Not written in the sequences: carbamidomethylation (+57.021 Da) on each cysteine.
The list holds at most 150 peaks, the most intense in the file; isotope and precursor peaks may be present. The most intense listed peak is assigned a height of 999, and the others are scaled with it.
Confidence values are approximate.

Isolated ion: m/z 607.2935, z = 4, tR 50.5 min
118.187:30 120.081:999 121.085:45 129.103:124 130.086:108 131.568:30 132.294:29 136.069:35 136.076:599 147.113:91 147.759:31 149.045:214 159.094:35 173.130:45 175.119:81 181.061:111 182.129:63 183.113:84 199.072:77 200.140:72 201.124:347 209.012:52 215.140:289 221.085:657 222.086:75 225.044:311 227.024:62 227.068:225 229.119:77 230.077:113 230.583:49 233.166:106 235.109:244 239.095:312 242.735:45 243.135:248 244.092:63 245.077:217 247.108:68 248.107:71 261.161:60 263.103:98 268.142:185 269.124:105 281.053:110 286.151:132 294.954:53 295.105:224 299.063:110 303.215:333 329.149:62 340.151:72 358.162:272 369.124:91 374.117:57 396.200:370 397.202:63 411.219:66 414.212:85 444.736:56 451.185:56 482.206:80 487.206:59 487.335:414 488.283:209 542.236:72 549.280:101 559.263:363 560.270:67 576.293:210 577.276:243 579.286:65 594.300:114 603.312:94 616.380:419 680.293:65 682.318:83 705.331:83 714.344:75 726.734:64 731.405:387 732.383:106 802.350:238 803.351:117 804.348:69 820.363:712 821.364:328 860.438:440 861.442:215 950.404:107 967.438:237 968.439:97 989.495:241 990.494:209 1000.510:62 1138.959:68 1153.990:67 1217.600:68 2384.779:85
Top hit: ERQYQDFLEDLEEDEAIRK
Confidence in the match: 0.99
Other possibilities: none close
Modifications: none; Elemental formula: C104H160N28O39; Intensity explained: 70%; Cleavages seen: 14 of 18; Protein match: 60S ribosomal export protein NMD3 (NMD3, Q96D46); Residues: 436-454; Taxon: Homo sapiens; Residues whose order the peaks leave open: E1-R2, L8-E9, D10-L11, A16-I17
Fragment ions:
120.081: Imm-F
121.085: Imm-F M+1
129.103: y1-H2O
130.086: y1-NH3
136.076: Imm-Y
147.113: y1
200.140: y3-NH3 2+
201.124: internal-DL-CO
215.140: internal-LE-CO
227.068: internal-ED-H2O
229.119: internal-DL
233.166: internal-FL-CO
235.109: internal-DF-CO
243.135: internal-LE
244.092: internal-QD
245.077: internal-ED
261.161: internal-FL
263.103: internal-DF
268.142: b2-H2O
269.124: b2-NH3
286.151: b2
303.215: y2
340.151: internal-LED-H2O
358.162: internal-LED
396.200: b3-H2O
397.202: b3-H2O M+1
414.212: b3
487.206: internal-EDLE
487.335: y4
549.280: a4
559.263: b4-H2O
560.270: b4-H2O M+1
576.293: internal-RQYQ
577.276: b4
616.380: y5
705.331: b5
714.344: y17 3+
731.405: y6
802.350: b6-H2O
803.351: b6-H2O M+1
804.348: b6-H2O M+2
820.363: b6
821.364: b6 M+1
860.438: y7
861.442: y7 M+1
950.404: b7-NH3
967.438: b7
968.439: b7 M+1
989.495: y8
990.494: y8 M+1
1217.600: y10

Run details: Derived from Homo sapiens. Precursors were fragmented using HCD.